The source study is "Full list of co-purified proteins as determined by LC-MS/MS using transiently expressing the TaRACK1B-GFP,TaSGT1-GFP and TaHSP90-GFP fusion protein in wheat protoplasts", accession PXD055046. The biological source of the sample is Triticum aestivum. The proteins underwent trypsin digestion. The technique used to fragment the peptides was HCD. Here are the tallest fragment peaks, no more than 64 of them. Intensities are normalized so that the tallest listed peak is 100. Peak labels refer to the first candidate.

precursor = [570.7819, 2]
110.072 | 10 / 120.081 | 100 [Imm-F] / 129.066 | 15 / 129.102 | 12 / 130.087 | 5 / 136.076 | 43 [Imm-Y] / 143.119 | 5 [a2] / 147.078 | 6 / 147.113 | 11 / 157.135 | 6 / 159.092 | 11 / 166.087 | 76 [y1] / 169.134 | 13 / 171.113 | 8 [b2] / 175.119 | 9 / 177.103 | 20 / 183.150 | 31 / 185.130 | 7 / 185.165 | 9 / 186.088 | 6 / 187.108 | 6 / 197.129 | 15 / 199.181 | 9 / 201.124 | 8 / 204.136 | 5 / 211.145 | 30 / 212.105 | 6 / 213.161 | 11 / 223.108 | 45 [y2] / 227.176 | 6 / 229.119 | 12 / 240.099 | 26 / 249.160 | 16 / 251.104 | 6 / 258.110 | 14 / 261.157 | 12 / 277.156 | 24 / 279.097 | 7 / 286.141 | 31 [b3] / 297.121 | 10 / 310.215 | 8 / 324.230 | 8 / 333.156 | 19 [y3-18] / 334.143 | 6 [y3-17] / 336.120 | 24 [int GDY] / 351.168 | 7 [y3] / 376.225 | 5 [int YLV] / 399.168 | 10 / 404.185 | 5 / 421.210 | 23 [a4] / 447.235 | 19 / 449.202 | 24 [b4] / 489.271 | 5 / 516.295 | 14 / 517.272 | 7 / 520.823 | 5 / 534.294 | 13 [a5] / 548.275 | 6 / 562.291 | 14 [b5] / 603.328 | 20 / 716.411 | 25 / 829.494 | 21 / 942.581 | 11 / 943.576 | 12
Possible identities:
- LGDYLVEQGF [secure]
Theoretical neutral mass: 1139.5499 Da; Mass error: -0.6 ppm
Apparently also in the isolation window: VPLILGVWGGK [z=2] - y1 147.113; b2 197.129; y2 204.136; y3 261.157; b3 310.215; y4 447.235; y6 603.328; y7 716.411; y8 829.494; y9 942.581